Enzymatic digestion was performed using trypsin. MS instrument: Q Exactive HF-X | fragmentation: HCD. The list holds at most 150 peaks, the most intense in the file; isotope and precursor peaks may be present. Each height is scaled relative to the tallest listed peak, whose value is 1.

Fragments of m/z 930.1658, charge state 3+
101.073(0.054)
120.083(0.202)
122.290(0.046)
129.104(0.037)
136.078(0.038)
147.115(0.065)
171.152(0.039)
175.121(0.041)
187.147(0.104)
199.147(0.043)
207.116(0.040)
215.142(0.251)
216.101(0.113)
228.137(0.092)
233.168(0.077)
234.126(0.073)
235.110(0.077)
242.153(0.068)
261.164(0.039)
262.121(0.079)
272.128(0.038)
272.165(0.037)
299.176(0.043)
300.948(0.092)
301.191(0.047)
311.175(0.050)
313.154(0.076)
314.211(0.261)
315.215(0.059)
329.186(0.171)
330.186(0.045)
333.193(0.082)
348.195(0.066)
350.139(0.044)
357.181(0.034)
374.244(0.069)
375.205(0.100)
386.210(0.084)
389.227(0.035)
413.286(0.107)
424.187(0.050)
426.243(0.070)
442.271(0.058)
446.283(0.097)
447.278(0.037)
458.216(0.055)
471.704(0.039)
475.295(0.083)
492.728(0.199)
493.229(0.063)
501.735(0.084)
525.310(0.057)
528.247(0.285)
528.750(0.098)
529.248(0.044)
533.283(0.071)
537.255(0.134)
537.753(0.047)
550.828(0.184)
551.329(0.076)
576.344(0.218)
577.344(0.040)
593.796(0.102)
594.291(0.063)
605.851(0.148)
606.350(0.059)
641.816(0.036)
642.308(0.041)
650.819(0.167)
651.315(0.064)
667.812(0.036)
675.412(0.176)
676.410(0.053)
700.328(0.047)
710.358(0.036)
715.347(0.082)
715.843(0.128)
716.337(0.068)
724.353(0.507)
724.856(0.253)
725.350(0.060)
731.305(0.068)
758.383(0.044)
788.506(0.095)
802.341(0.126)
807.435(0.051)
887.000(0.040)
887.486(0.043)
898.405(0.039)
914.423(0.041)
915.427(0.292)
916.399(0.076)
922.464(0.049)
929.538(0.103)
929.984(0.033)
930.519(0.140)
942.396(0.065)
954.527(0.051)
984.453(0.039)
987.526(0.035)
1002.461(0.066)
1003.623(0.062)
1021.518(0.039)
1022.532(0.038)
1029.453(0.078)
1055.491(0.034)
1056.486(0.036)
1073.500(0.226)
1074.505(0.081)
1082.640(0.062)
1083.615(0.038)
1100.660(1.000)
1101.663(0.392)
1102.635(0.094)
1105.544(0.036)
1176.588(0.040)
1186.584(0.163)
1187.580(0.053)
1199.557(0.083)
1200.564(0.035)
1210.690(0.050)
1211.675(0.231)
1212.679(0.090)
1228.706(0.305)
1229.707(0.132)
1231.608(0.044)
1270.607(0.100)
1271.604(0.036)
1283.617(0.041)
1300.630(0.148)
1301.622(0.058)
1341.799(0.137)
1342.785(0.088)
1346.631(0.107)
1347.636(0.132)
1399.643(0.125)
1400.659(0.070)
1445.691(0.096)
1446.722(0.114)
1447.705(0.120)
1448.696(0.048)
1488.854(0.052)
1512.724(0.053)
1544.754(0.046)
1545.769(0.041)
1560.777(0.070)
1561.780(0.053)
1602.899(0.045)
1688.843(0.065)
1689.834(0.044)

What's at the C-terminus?
Lysine (K).

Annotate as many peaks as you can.
y1 at 147.115, y3 at 374.244, y4 at 475.295, y5 at 576.344, y6 at 675.412, y7 at 788.506, y10(2+) at 550.828, y11 at 1228.706, y12 at 1341.799, y13 at 1488.854, y14 at 1602.899, b6 at 731.305, b7 at 802.341, b8 at 915.427, b8(2+) at 458.216, b9 at 1002.461, b9(2+) at 501.735, b10 at 1073.500, b10(2+) at 537.255, b11 at 1186.584, b11(2+) at 593.796, b12 at 1300.630, b12(2+) at 650.819, b13 at 1447.705, b13(2+) at 724.353, b14 at 1560.777, b15 at 1688.843, y1-H2O at 129.104, y10-H2O at 1082.640, y10-NH3 at 1083.615, y11-H2O at 1210.690, y11-NH3 at 1211.675, y11-H2O(2+) at 605.851, b8-NH3 at 898.405, b9-H2O at 984.453, b9-H2O(2+) at 492.728, b10-H2O at 1055.491, b10-H2O(2+) at 528.247, b12-NH3 at 1283.617, b12-H2O(2+) at 641.816, b12-NH3(2+) at 642.308, b13-H2O(2+) at 715.347, b13-NH3(2+) at 715.843, a1 at 101.073, internal SQ at 216.101, internal LN at 228.137, internal FI-CO at 233.168, internal NF-CO at 234.126, internal IQ at 242.153, internal FI at 261.164, internal NF at 262.121, internal AIS at 272.165, internal ALN at 299.176, internal SQI-H2O at 311.175, internal QPS at 313.154, internal SQI at 329.186, internal LNF at 375.205, internal SALN at 386.210, internal FIQ at 389.227, internal IQPS at 426.243, internal QIVT at 442.271, internal PSQIV at 525.310, imm. F at 120.083, internal SQI iso1 at 330.186, b9-H2O(2+) iso1 at 493.229, b10-H2O(2+) iso1 at 528.750, b10-H2O(2+) iso2 at 529.248, b10(2+) iso1 at 537.753, y10(2+) iso1 at 551.329, y5 iso1 at 577.344, y11-H2O(2+) iso1 at 606.350, b12(2+) iso1 at 651.315, y6 iso1 at 676.410, b13(2+) iso1 at 724.856, b10-H2O iso1 at 1056.486, b10 iso1 at 1074.505, b11 iso1 at 1187.580, y11-NH3 iso1 at 1212.679, y11 iso1 at 1229.707, b12 iso1 at 1301.622, b13 iso1 at 1448.696, b14 iso1 at 1561.780, b15 iso1 at 1689.834

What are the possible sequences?
QRDESDAISALNFIQPSQIVTTNIK 98%
Probable second peptide in the scan: TLVVVDEDNENAILSAR, charge 2, m/z 929.49; its peaks: y1 at 175.121, b2 at 215.142, b3 at 314.211, y3 at 333.193, y11 at 1231.608, y12 at 1346.631